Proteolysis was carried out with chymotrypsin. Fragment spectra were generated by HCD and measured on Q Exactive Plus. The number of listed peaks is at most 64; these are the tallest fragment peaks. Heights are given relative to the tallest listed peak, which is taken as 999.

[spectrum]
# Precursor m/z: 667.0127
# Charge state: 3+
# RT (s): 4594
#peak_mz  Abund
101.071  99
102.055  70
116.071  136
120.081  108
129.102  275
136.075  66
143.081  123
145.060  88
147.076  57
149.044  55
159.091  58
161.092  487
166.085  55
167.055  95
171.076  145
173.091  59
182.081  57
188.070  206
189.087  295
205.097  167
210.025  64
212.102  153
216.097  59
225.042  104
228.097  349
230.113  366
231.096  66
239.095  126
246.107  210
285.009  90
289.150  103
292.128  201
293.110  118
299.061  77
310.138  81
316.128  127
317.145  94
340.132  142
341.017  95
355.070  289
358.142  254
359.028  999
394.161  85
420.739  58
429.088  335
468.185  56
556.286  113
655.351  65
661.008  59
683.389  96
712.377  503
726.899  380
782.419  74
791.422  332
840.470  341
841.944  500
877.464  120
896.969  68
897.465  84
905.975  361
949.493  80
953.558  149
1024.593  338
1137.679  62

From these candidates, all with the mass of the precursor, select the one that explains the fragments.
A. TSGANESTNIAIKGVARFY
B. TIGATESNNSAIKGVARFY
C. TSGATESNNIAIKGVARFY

C, TSGATESNNIAIKGVARFY.

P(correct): 0.99
Ions assigned:
- imm. E, 102.06
- imm. F, 120.08
- imm. Y, 136.08
- int SG, 145.06
- a2+, 161.09
- b2-H2O+, 171.08
- int AT, 173.09
- y1+, 182.08
- b2+, 189.09
- int GAT-H2O, 212.10
- int SGA, 216.10
- b3-H2O+, 228.10
- int GAT, 230.11
- int TE, 231.10
- b3+, 246.11
- a4+, 289.15
- b4+, 317.15
- y7++, 420.74
- y4+, 556.29
- y5+, 655.35
- precursor-H2O+++, 661.01
- y12++, 683.39
- y6+, 712.38
- y13++, 726.90
- y14-H2O++, 782.42
- y14++, 791.42
- y7+, 840.47
- y15++, 841.94
- y16++, 877.46
- y17-H2O++, 896.97
- y17-NH3++, 897.47
- y17++, 905.98
- y18++, 949.49
- y8+, 953.56
- y9+, 1024.59
- y10+, 1137.68